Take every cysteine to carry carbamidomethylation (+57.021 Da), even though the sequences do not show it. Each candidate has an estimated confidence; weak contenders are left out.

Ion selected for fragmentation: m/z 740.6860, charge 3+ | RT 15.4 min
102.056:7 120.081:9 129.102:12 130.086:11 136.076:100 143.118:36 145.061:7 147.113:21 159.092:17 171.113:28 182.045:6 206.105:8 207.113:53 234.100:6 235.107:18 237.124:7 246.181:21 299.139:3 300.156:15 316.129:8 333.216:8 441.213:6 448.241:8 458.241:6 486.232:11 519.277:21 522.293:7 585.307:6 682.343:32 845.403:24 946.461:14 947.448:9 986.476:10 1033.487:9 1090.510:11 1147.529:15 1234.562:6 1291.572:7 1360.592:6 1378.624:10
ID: (+43.01)-LEWVSAISGSGGSTYYADSVK, confident, 99%
Formula: C98H146N24O35
Monoisotopic mass: 2219.0382 Da
Share of listed intensity explained: 72%
Backbone bonds with an ion: 14 of 20
Neutral mass: 2219.036 Da
Fragment ions: 136.076 -> immonium Y; 207.113 -> YA-28 internal; 682.343 -> y6; 845.403 -> y7; 147.113 -> y1; 519.277 -> y5; 246.181 -> y2; 235.107 -> YA internal; 159.092 -> immonium W; 1147.529 -> y11; 946.461 -> y8; 129.102 -> a1; 130.086 -> y1-17; 1090.510 -> y10; 1378.624 -> y14; 1033.487 -> y9; 333.216 -> y3; 316.129 -> EW internal; 448.241 -> y4; 1291.572 -> y13; 102.056 -> immonium E; 145.061 -> SG internal; 1360.592 -> y14-18; 1234.562 -> y12

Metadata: Sample source (organism): Homo sapiens. Fragmentation used: HCD.